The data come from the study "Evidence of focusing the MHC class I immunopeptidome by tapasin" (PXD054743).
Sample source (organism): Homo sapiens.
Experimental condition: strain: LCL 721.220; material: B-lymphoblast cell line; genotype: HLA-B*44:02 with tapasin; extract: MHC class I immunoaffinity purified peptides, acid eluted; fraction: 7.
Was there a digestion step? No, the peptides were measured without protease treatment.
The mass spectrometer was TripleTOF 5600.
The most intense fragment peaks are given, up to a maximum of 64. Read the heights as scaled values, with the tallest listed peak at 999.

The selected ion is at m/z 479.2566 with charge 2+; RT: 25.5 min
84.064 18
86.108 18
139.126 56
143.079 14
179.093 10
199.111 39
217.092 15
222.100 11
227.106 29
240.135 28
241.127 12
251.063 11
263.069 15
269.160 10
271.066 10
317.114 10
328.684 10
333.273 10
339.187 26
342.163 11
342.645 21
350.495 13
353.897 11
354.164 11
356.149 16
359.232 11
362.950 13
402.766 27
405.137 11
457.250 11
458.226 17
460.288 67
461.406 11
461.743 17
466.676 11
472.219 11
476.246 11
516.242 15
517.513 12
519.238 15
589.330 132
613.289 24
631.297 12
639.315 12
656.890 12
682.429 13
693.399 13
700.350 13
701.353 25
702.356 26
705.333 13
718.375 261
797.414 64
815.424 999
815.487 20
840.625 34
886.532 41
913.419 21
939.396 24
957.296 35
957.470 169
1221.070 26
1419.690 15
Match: AAPEETRAL
Assignment confidence: 99%
PTMs: none
Theoretical neutral mass: 956.4927 Da
Mass error: +6.2 ppm
Cleavages seen: 4 of 8
Protein: ATP-dependent DNA helicase Q4 (RECQL4, O94761)
Species: Homo sapiens
Measured neutral mass: 956.499 Da
Peak labels: 460.288 is y4; 589.330 is y5; 718.375 is y6; 815.424 is y7; 143.079 is b2; 240.135 is b3; 701.353 is y6-NH3; 797.414 is y7-H2O; 516.242 is internal EETR